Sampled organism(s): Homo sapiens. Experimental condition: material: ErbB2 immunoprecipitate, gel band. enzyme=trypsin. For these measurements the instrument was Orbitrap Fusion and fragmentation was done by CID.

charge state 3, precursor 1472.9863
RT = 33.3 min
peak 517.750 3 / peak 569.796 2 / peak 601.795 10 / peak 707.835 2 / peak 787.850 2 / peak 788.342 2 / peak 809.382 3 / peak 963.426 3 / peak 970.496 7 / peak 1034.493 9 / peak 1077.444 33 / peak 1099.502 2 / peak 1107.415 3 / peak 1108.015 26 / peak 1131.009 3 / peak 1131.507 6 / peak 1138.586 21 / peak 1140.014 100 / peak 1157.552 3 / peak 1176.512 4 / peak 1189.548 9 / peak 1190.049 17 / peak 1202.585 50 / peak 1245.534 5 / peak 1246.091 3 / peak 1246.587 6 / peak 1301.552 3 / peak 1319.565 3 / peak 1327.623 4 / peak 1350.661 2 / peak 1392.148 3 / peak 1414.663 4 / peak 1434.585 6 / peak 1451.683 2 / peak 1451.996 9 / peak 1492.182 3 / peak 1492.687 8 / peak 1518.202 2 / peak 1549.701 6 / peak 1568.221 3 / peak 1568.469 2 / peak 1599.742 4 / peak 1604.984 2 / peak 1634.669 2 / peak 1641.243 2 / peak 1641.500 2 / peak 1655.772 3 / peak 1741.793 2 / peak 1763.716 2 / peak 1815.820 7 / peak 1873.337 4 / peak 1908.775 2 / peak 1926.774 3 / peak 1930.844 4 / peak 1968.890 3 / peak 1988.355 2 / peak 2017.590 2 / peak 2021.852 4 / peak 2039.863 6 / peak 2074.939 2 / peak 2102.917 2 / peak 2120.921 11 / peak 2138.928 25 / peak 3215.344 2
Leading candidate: SLLEDDDM(+15.99)GDLVDAEEYLVPQQGFFC(+57.02)PDPAPGAGGM(+15.99)VHHR (90%)
Calculated mass: 4415.9409 Da; Error: -0.9 ppm; Intensity explained: 80%; Protein: Receptor tyrosine-protein kinase erbB-2 (ERBB2, P04626); Location: 1007-1046; Species: Homo sapiens; Observed mass: 4415.937 Da; Residues whose order the peaks leave open: S1-M8, G9-D10, L11-V12, A14-E15, P20-Q22, G23-F25, P27-D28, P29-A30, P31-A33, G34-R40
Peak identities:
y7	809.382
y10	1034.493
y10 2+	517.750
y12	1202.585
y12 2+	601.795
y14	1414.663
y14 2+	707.835
y15 2+	787.850
y18 2+	963.426
y21 2+	1140.014
y22 2+	1189.548
y23 2+	1246.091
y24 2+	1327.623
y25 2+	1392.148
y27 2+	1492.182
y28 2+	1549.701
y30 2+	1655.772
y32 2+	1741.793
b10	1107.415
b12	1319.565
b13	1434.585
b15	1634.669
b16	1763.716
b17	1926.774
b18	2039.863
b19	2138.928
b28	3215.344
y10-CH4SO	970.496
y12-CH4SO	1138.586
y12-CH4SO 2+	569.796
y14-CH4SO	1350.661
y21-CH4SO 2+	1108.015
y21-H2O 2+	1131.009
y21-NH3 2+	1131.507
y22-CH4SO 2+	1157.552
b12-H2O	1301.552
b17-H2O	1908.775
b18-H2O	2021.852
b19-CH4SO	2074.939
b19-H2O	2120.921
y22 2+ iso1	1190.049
y23 2+ iso1	1246.587
y27 2+ iso1	1492.687